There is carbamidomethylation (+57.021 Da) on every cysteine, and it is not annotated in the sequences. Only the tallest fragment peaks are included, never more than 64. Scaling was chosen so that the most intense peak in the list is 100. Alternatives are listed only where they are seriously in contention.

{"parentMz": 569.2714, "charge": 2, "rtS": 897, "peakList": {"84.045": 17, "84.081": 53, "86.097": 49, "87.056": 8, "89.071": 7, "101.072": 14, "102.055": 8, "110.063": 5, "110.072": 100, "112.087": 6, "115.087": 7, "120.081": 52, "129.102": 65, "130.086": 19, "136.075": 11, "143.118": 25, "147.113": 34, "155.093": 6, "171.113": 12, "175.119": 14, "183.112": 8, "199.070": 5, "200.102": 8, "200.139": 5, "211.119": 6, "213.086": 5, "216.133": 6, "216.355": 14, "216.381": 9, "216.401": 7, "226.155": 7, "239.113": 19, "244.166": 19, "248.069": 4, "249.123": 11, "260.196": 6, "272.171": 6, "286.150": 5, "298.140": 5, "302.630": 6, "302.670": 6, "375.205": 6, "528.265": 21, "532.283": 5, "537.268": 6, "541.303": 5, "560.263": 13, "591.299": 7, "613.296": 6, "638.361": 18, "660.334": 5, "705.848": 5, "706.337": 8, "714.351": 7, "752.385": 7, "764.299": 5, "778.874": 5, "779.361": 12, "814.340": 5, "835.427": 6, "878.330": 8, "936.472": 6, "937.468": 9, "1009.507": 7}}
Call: HTM(+15.99)SYQNLK, 0.99
Molecular formula: C48H76N14O16S | Monoisotopic mass: 1136.5284 Da | Observed mass: 1136.528 Da
Marked peaks: y1 = 147.113, y2 = 260.196, y6 = 752.385, b2 = 239.113, b6 = 764.299, b7 = 878.330, y1-H2O = 129.102, y1-NH3 = 130.086, y7-CH4SO = 835.427, y8-CH4SO = 936.472, b7-CH4SO = 814.340, a2 = 211.119, precursor-CH4SO^2 = 537.268, precursor-H2O^2 = 560.263, imm(Q-NH3) = 84.045, imm(K-NH3) = 84.081, imm(L/I) = 86.097, imm(N) = 87.056, imm(Q) = 101.072, imm(H) = 110.072, imm(Y) = 136.075

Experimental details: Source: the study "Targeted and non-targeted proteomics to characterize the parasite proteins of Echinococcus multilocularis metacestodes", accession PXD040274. The sample is from Echinococcus multilocularis. Conditions of this sample: material: metacestode vesicle tissue; method: nanoLC C18, Q Exactive, data-dependent label-free. Enzyme used for proteolysis: trypsin. Fragmentation type: HCD.